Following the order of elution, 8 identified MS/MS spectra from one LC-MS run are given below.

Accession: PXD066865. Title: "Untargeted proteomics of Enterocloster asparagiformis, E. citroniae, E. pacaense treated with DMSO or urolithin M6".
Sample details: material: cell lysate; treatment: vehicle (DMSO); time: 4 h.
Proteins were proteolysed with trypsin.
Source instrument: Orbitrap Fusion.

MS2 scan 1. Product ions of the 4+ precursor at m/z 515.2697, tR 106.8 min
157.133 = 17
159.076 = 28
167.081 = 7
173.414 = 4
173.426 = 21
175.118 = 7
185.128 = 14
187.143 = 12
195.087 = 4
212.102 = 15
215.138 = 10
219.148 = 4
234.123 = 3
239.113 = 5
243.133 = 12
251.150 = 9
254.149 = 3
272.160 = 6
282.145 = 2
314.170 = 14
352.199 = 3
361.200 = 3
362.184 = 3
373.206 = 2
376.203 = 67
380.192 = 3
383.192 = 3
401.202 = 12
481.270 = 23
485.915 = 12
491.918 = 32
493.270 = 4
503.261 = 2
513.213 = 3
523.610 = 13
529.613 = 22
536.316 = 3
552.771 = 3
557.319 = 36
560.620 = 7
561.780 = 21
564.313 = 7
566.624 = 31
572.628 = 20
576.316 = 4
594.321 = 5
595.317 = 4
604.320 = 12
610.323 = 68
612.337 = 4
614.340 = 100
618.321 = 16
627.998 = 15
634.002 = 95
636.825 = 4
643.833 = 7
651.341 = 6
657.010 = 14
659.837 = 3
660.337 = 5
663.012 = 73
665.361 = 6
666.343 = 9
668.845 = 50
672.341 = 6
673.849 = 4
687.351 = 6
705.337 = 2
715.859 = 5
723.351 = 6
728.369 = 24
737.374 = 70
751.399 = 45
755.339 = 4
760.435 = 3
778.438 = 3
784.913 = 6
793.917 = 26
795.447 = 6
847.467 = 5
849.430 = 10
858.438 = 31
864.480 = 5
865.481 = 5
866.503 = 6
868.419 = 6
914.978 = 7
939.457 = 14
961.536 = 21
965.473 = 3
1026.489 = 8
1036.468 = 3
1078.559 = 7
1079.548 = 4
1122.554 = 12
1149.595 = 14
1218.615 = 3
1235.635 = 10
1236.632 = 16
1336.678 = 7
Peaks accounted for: 175.118: y1 +R | 361.200: y2 +W | 557.319: y4 +PV | 614.340: y5 +G | 751.399: y6 +H | 376.203: y6++ | 864.480: y7 +L | 961.536: y8 +P | 481.270: y8++ | 1122.554: y9 +C[+58.0055] | 561.780: y9++ | 1235.635: y10 +L | 618.321: y10++ | 1336.678: y11 +T | 668.845: y11++ | 737.374: y12++ +H | 491.918: y12+++ | 793.917: y13++ +I | 529.613: y13+++ | 858.438: y14++ +E | 572.628: y14+++ | 914.978: y15++ +L | 610.323: y15+++ | 634.002: y16+++ +A | 663.012: y17+++ +S | 159.076: b2 +AS | 849.430: b16++ | 566.624: b16+++ | 1218.615: y10-NH3 | 659.837: y11-H2O++ | 660.337: y11-NH3++ | 728.369: y12-H2O++ | 784.913: y13-H2O++ | 212.102: b3-H2O | 157.133: int. AL-CO | 185.128: int. AL | 187.143: int. TL-CO | 195.087: int. HG | 215.138: int. TL | 239.113: int. HT | 243.133: int. LE | 251.150: int. IH | 254.149: int. GPV | 272.160: int. SAL | 314.170: int. ALE | 352.199: int. IHT | 362.184: int. EIH-H2O | 380.192: int. EIH | 401.202: int. SALE | 513.213: int. HTLC[+58.0055] | 865.481: y7 iso1
Putative peptide: ASALEIHTLC[+58.0055]PLHGPVWR [0.90]

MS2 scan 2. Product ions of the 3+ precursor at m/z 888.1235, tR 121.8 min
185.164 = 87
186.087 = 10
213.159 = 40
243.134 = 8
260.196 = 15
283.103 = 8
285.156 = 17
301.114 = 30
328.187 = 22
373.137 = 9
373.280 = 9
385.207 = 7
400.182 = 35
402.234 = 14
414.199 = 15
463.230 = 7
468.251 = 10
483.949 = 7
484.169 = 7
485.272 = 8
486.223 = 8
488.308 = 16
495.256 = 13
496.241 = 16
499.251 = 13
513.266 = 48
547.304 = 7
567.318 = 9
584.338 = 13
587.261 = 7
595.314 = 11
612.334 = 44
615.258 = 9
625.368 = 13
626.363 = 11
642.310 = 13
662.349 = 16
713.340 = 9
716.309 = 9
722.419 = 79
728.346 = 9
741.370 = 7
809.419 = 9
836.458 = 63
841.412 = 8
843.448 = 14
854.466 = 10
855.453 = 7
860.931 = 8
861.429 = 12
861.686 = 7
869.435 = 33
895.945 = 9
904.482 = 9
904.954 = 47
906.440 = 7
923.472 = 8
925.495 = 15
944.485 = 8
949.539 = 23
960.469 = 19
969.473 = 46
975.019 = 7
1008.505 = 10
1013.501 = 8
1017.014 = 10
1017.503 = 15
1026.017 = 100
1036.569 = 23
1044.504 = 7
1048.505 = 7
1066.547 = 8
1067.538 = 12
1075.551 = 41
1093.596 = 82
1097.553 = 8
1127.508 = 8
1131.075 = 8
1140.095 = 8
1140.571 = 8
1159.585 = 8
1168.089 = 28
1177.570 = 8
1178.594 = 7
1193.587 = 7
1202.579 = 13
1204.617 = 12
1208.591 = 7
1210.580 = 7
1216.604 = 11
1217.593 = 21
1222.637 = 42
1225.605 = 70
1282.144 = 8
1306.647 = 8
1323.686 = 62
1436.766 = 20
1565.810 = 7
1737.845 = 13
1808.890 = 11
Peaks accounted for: 260.196: y2 +LK | 373.280: y3 +I | 488.308: y4 +D | 625.368: y5 +H | 722.419: y6 +P | 836.458: y7 +N | 949.539: y8 +I | 1036.569: y9 +S | 1093.596: y10 +G | 547.304: y10++ | 1222.637: y11 +E | 1323.686: y12 +T | 662.349: y12++ | 1436.766: y13 +L | 1565.810: y14 +E | 869.435: y16++ +GD | 1808.890: y17 +A | 904.954: y17++ | 969.473: y18++ +E | 1026.017: y19++ +L | 1075.551: y20++ +V | 1168.089: y22++ +GQ | 1225.605: y23++ +D | 1282.144: y24++ +L | 213.159: b2 +VL | 328.187: b3 +D | 385.207: b4 +G | 513.266: b5 +Q | 612.334: b6 +V | 854.466: b8 +LE | 925.495: b9 +A | 1097.553: b11 +GD | 895.945: y17-H2O++ | 960.469: y18-H2O++ | 1017.014: y19-H2O++ | 1017.503: y19-NH3++ | 1066.547: y20-H2O++ | 1131.075: y21-NH3++ | 1159.585: y22-NH3++ | 1216.604: y23-H2O++ | 495.256: b5-H2O | 496.241: b5-NH3 | 185.164: a2 | 485.272: a5 | 584.338: a6 | 186.087: int. GQ | 243.134: int. LE | 285.156: int. GQV | 301.114: int. DGQ | 373.137: int. EAGD | 400.182: int. DGQV | 414.199: int. LDGQ | 463.230: int. PHDI
Putative peptide: VLDGQVLEAGDELTEGSINPHDILK [0.99]
PTMs: none
Mass error: -0.4 ppm
Bond coverage: 22 of 24
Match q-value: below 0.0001
Residues whose order the peaks leave open: G10-D11, L24-K25

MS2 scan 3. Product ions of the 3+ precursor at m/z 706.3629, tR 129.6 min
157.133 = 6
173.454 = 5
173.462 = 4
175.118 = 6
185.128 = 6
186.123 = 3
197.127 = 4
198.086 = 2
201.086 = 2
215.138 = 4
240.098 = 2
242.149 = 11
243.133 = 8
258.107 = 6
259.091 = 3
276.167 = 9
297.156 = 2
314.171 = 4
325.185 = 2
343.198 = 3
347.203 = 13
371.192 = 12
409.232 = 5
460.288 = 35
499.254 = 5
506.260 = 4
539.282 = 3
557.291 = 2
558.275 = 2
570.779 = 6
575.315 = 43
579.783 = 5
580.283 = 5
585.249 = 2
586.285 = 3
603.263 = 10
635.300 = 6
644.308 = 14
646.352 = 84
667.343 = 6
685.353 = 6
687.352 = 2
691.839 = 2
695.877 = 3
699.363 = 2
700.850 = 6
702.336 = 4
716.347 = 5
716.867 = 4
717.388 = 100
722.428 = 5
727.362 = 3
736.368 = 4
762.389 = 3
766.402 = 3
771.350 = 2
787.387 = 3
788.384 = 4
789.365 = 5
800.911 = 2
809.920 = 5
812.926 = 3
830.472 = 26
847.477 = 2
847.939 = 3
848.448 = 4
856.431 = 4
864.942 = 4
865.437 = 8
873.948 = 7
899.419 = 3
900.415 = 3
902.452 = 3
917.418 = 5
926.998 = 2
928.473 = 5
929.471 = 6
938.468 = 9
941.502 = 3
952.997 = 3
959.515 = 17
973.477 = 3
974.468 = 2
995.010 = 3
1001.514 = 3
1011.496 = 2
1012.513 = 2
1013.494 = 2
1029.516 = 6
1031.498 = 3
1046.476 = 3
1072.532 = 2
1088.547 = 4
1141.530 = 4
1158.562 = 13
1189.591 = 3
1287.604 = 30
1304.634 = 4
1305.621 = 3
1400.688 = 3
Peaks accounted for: 175.118: y1 +R | 276.167: y2 +T | 347.203: y3 +A | 460.288: y4 +L | 575.315: y5 +D | 646.352: y6 +A | 717.388: y7 +A | 830.472: y8 +L | 959.515: y9 +E | 1304.634: y12 +DTE | 716.867: y13++ +K | 766.402: y14++ +V | 809.920: y15++ +S | 873.948: y16++ +Q | 938.468: y17++ +E | 995.010: y18++ +L | 687.352: y19+++ +A | 242.149: b3 +GAL | 371.192: b4 +E | 499.254: b5 +Q | 586.285: b6 +S | 685.353: b7 +V | 928.473: b9 +KD | 1029.516: b10 +T | 1158.562: b11 +E | 579.783: b11++ | 1287.604: b12 +E | 644.308: b12++ | 1400.688: b13 +L | 700.850: b13++ | 736.368: b14++ +A | 941.502: y9-H2O | 800.911: y15-H2O++ | 864.942: y16-H2O++ | 865.437: y16-NH3++ | 929.471: y17-H2O++ | 667.343: b7-H2O | 506.260: b10-H2O++ | 1141.530: b11-NH3 | 570.779: b11-H2O++ | 635.300: b12-H2O++ | 691.839: b13-H2O++ | 727.362: b14-H2O++ | 343.198: a4 | 157.133: int. AL-CO | 185.128: int. AL | 215.138: int. LE-CO | 240.098: int. EQ-H2O | 243.133: int. LE | 258.107: int. EQ | 259.091: int. EE | 314.171: int. ALE | 580.283: b11++ iso1
Putative peptide: GALEQSVKDTEELAADLATR [0.99]
PTMs: none
Mass error: +1.0 ppm
Bond coverage: 19 of 19
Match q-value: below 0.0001
Source protein: Phosphoenolpyruvate-protein phosphotransferase (ptsI, C0D234)
Residues whose order the peaks leave open: none

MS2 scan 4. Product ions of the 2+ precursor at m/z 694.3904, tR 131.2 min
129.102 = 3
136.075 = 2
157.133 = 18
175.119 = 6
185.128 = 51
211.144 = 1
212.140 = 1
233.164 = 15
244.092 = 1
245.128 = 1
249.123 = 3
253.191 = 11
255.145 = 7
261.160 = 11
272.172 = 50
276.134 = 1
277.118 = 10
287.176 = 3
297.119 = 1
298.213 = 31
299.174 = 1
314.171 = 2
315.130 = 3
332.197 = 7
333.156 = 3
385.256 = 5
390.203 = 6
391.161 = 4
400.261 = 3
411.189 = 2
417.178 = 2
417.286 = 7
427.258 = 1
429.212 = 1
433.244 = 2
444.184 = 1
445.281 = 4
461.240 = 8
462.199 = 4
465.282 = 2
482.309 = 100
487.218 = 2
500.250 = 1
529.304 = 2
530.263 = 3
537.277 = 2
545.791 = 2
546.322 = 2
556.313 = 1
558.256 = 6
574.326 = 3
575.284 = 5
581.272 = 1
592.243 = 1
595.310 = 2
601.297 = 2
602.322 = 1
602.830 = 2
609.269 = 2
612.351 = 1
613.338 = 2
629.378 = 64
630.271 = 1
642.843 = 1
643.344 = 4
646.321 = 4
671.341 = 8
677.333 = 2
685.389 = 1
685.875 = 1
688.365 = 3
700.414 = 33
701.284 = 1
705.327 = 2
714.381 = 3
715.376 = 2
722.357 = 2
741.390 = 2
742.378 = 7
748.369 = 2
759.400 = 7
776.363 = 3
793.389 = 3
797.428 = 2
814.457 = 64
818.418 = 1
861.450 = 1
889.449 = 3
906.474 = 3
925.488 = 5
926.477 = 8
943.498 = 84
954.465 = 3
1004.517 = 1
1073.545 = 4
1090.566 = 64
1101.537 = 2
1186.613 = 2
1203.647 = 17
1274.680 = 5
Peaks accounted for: 175.119: y1 +R | 272.172: y2 +P | 385.256: y3 +I | 482.309: y4 +P | 629.378: y5 +F | 700.414: y6 +A | 814.457: y7 +N | 943.498: y8 +E | 1090.566: y9 +F | 545.791: y9++ | 1203.647: y10 +L | 1274.680: y11 +A | 185.128: b2 +LA | 298.213: b3 +L | 445.281: b4 +F | 574.326: b5 +E | 688.365: b6 +N | 759.400: b7 +A | 906.474: b8 +F | 255.145: y2-NH3 | 465.282: y4-NH3 | 612.351: y5-NH3 | 797.428: y7-NH3 | 925.488: y8-H2O | 926.477: y8-NH3 | 1073.545: y9-NH3 | 537.277: y9-NH3++ | 556.313: b5-H2O | 671.341: b6-NH3 | 741.390: b7-H2O | 742.378: b7-NH3 | 889.449: b8-NH3 | 157.133: a2 | 417.286: a4 | 685.389: p-H2O++ | 685.875: p-NH3++ | 211.144: int. PI | 233.164: int. LF-CO | 244.092: int. EN | 245.128: int. FP | 249.123: int. FE-CO | 261.160: int. LF | 277.118: int. FE | 297.119: int. ENA-H2O | 315.130: int. ENA | 332.197: int. ALF | 333.156: int. NAF | 390.203: int. LFE | 391.161: int. FEN | 461.240: int. ALFE | 462.199: int. FENA
Putative peptide: LALFENAFPIPR [0.99]
PTMs: none
Mass error: +0.2 ppm
Bond coverage: 11 of 11
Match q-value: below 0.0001
Residues whose order the peaks leave open: none

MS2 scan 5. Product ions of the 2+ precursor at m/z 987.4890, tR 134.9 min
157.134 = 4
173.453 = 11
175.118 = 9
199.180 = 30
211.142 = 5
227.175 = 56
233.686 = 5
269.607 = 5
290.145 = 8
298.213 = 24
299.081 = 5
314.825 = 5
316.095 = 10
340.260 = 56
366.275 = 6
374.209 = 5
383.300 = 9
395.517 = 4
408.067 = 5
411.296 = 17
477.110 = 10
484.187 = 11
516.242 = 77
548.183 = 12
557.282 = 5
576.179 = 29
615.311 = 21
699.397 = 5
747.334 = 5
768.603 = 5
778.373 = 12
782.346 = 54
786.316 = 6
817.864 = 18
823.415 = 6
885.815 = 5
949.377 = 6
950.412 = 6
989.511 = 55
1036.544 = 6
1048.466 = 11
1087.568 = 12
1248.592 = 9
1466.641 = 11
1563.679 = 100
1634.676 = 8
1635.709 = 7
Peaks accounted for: 175.118: y1 +R | 290.145: y2 +D | 516.242: y4 +PE | 615.311: y5 +V | 778.373: y6 +Y | 1087.568: y9 +VPL | 1248.592: y10 +C[+58.0055] | 1466.641: y12 +GC[+58.0055] | 1563.679: y13 +P | 782.346: y13++ | 817.864: y14++ +A | 227.175: b2 +LI | 340.260: b3 +L | 411.296: b4 +A | 199.180: a2 | 383.300: a4 | 211.142: int. PL | 298.213: int. ILA | 316.095: int. PGC[+58.0055] | 374.209: int. PLY | 477.110: int. PGC[+58.0055]C[+58.0055] | 576.179: int. PGC[+58.0055]C[+58.0055]V
Putative peptide: LILAPGC[+58.0055]C[+58.0055]VPLYVPEDR [0.90]

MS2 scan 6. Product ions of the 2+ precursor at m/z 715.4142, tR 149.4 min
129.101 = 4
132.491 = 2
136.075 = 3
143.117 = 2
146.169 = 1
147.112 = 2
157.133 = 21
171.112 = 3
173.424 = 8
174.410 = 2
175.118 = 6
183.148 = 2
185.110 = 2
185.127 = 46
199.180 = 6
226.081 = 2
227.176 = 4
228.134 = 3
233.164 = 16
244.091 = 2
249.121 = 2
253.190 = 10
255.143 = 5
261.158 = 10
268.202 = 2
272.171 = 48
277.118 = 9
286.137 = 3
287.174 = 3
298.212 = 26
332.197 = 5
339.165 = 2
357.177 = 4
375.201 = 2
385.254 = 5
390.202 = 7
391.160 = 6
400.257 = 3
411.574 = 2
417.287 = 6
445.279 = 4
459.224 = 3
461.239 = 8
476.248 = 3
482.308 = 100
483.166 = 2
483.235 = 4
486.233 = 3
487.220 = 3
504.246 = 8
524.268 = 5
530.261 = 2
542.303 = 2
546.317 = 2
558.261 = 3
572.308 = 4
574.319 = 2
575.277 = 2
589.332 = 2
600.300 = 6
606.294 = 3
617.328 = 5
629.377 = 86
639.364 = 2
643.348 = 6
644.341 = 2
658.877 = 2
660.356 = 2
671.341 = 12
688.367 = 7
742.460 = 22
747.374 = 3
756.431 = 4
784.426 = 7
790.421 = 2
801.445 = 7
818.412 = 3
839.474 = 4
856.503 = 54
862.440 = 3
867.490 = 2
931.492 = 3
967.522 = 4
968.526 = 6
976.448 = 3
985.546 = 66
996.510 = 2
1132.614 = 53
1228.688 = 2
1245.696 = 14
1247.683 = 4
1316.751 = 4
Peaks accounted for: 175.118: y1 +R | 272.171: y2 +P | 385.254: y3 +I | 482.308: y4 +P | 629.377: y5 +F | 742.460: y6 +L | 856.503: y7 +N | 985.546: y8 +E | 1132.614: y9 +F | 1245.696: y10 +L | 658.877: y11++ +A | 185.127: b2 +LA | 298.212: b3 +L | 445.279: b4 +F | 574.319: b5 +E | 688.367: b6 +N | 801.445: b7 +L | 255.143: y2-NH3 | 839.474: y7-NH3 | 967.522: y8-H2O | 968.526: y8-NH3 | 671.341: b6-NH3 | 784.426: b7-NH3 | 931.492: b8-NH3 | 157.133: a2 | 417.287: a4 | 226.081: int. EN-H2O | 228.134: int. NL | 233.164: int. LF-CO | 244.091: int. EN | 249.121: int. FE-CO | 261.158: int. LF | 277.118: int. FE | 332.197: int. ALF | 339.165: int. ENL-H2O | 357.177: int. ENL | 375.201: int. NLF | 390.202: int. LFE | 391.160: int. FEN | 461.239: int. ALFE | 504.246: int. LFEN
Putative peptide: LALFENLFPIPR [0.99]
PTMs: none
Mass error: +0.6 ppm
Bond coverage: 11 of 11
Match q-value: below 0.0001
Source protein: Metallo-beta-lactamase domain protein (CLOSTASPAR_05243, C0D7J6)
Residues whose order the peaks leave open: none

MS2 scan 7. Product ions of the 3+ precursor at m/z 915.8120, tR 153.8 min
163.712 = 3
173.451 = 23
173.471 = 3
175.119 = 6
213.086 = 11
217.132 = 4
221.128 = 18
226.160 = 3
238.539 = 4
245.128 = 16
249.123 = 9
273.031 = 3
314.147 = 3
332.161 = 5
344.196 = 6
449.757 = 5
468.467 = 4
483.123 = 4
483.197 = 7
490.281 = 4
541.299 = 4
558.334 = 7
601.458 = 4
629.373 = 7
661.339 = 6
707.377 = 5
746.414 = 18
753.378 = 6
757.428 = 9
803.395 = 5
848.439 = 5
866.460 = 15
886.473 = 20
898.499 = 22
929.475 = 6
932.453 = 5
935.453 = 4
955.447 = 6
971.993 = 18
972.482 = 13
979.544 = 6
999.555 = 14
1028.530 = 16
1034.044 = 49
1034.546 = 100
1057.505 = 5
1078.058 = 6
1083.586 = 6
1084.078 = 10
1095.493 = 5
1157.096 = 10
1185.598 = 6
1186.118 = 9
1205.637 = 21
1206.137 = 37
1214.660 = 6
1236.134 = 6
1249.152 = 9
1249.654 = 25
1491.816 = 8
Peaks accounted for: 175.119: y1 +R | 558.334: y5 | 629.373: y6 +A | 757.428: y7 +Q | 886.473: y8 +E | 999.555: y9 +I | 1034.044: y18++ | 1083.586: y19++ +V | 1205.637: y21++ +PF | 1249.152: y22++ +S | 249.123: b2 +TF | 661.339: b6-H2O | 221.128: a2 | 314.147: int. FSP-H2O | 332.161: int. FSP | 344.196: int. PFV | 1034.546: y18++ iso1 | 1206.137: y21++ iso1 | 1249.654: y22++ iso1
Putative peptide: TFSPFVPLSREEENIIEQAAQAIR [0.90]
PTMs: none
Mass error: +0.3 ppm
Bond coverage: 10 of 23
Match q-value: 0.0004
Source protein: Aldo/keto reductase (WMQ36_06590, A0ABV1D3T4)
Residues whose order the peaks leave open: T1-F2, P4-F5, P7-I15, A20-I23

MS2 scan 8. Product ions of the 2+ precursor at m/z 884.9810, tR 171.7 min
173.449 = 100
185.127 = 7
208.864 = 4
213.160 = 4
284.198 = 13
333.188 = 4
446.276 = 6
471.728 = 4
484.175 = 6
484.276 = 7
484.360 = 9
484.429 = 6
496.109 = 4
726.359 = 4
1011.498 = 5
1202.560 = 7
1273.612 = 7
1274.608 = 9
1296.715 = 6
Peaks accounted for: 333.188: y3 +SAR | 446.276: y4 +L | 1202.560: y11 | 1273.612: y12 +A | 185.127: b2 +AL | 284.198: b3 +V | 1274.608: y12 iso1
Putative peptide: ALVVLADNDQNAVLSAR [0.90]
PTMs: none
Mass error: -0.3 ppm
Bond coverage: 6 of 16
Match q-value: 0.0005
Residues whose order the peaks leave open: A1-L2, V4-L5, D7-V13, S15-R17